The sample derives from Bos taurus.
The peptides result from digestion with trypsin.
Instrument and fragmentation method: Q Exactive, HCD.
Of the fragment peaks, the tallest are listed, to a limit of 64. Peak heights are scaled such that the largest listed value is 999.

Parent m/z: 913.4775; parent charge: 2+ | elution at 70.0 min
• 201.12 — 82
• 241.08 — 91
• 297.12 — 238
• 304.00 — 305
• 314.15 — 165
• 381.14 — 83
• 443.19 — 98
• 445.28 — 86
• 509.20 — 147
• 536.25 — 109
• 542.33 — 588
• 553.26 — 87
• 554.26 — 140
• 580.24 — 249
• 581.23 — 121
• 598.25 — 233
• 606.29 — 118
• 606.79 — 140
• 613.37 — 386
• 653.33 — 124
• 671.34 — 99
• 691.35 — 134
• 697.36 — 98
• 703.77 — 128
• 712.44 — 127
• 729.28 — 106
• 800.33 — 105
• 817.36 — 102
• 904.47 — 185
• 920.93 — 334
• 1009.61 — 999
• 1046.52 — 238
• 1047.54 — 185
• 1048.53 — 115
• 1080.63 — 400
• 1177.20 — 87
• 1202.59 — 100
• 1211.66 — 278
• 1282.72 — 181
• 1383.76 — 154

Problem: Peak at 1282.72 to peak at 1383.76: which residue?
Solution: The gap equals 101.04 and corresponds to threonine (T), which has a residue mass of 101.05.

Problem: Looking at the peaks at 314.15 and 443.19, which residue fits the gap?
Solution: Measured gap 129.04 versus residue mass 129.04: a match to glutamate (E).

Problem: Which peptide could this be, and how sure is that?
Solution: QGQETAMAPSLVAPALNK
How sure: almost certain

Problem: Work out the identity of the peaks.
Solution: {"445.28": "y4", "542.33": "y5", "613.37": "y6", "712.44": "y7", "1009.61": "y10", "1080.63": "y11", "1211.66": "y12", "1282.72": "y13", "1383.76": "y14", "314.15": "b3", "443.19": "b4", "817.36": "b8", "297.12": "b3-NH3", "598.25": "b6-NH3", "729.28": "b7-NH3", "800.33": "b8-NH3", "904.47": "prec-H2O 2+", "201.12": "internal SL"}

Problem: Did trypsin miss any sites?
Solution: None were missed.